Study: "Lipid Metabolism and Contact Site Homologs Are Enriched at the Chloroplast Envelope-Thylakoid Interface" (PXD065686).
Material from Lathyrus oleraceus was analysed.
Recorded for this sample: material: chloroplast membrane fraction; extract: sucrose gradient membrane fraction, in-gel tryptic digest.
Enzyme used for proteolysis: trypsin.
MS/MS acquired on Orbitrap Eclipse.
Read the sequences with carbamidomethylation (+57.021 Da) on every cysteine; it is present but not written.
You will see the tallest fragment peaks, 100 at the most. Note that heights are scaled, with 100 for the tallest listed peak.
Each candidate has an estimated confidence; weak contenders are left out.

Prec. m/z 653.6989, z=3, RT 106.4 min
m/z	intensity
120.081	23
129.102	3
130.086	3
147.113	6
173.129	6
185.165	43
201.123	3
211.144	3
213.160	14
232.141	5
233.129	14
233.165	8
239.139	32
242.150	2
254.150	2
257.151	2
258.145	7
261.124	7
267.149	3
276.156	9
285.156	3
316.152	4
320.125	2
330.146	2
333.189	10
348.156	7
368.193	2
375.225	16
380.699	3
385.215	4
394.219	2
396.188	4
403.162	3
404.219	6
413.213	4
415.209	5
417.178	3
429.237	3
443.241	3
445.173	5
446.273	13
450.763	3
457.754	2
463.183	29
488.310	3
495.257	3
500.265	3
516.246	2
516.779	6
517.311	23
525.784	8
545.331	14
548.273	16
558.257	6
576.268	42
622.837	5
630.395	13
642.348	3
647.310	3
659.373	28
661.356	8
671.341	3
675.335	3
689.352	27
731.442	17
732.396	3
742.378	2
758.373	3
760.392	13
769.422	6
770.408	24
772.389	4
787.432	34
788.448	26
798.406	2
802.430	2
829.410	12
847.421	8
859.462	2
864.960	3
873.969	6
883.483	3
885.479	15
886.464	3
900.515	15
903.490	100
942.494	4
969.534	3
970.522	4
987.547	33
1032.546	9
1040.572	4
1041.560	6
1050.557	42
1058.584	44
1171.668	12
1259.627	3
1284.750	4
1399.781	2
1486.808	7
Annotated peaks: y1 147.113; y2 276.156; y3 375.225; y4 488.310; y5 545.331; y6 659.373; y7 787.432; y7^2 394.219; y8 900.515; y8^2 450.763; y9 987.547; y10 1058.584; y11 1171.668; y12 1284.750; y13 1399.781; y14 1486.808; y16^2 873.969; b2 213.160; b6 675.335; y1-18 129.102; y1-17 130.086; y2-18 258.145; y6-17 642.348; y7-18 769.422; y7-18^2 385.215; y9-18 969.534; y9-17 970.522; y10-18 1040.572; y16-18^2 864.960; b7-18 770.408; b10-18 1041.560; a2 185.165; NGI internal 285.156; SDL internal 316.152; PYS-18 internal 330.146; PYS internal 348.156; LQNG internal 413.213; SDLI internal 429.237; PYSD internal 463.183; PYSDL internal 576.268; PYSDLI internal 689.352
Best match: IVPYSDLIASLQNGIVEK
Assignment confidence: 99%
Molecular formula: C89H147N21O28; Calculated mass: 1958.0724 Da; Protein: Inactive ATP-dependent zinc metalloprotease FTSHI 3 (KIW84_011624, A0A9D5BFE7); Position in protein: 180-197; Organism: Pisum sativum; Measured neutral mass: 1958.075 Da